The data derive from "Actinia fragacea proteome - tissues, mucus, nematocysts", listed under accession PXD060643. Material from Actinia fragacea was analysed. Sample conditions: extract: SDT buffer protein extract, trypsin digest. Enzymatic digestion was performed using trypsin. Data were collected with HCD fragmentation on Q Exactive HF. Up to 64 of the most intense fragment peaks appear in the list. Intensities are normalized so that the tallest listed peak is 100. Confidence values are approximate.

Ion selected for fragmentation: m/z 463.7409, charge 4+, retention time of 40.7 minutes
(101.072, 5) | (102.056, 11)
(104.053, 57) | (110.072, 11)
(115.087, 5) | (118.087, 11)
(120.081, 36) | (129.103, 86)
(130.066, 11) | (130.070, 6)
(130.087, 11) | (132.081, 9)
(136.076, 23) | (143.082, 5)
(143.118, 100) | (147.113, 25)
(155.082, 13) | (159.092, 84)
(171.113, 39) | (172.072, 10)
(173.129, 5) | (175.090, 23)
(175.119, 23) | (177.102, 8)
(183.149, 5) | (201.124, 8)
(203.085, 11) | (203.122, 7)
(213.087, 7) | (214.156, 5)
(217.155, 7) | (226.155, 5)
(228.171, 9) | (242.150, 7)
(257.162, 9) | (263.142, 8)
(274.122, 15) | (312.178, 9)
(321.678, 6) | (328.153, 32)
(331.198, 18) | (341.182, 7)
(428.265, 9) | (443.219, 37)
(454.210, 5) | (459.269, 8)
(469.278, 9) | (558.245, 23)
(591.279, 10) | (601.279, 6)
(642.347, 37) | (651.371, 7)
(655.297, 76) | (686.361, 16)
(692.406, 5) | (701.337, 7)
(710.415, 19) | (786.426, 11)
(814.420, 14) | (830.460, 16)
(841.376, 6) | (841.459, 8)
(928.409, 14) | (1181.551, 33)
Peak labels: 104.053 immonium M, 110.072 immonium H, 115.087 internal AA-CO, 143.082 internal AA, 143.118 a2+, 155.082 internal PG, 159.092 immonium W, 171.113 b2+, 175.090 internal MA-CO, 175.119 y1+, 203.085 internal MA, 213.087 internal PD, 226.155 internal KP, 228.171 internal VK, 242.150 internal AAV, 274.122 internal MAA, 312.178 y2+, 328.153 y5++, 341.182 internal PGVS, 443.219 y3+, 558.245 y4+, 591.279 y10++, 655.297 y5+, 841.376 y6+, 928.409 y7+, 1181.551 y10+
Possible sequences:
1. AVMAAVKPGVSWPDMHR | very strong
Modified residues: none | Molecular formula: C82H130N24O21S2 | Theoretical neutral mass: 1850.9284 Da | Precursor error: +3.3 ppm | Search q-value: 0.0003 | Observed mass: 1850.934 Da | Order not shown by the fragments: A1-V2, M3-K7, P8-V10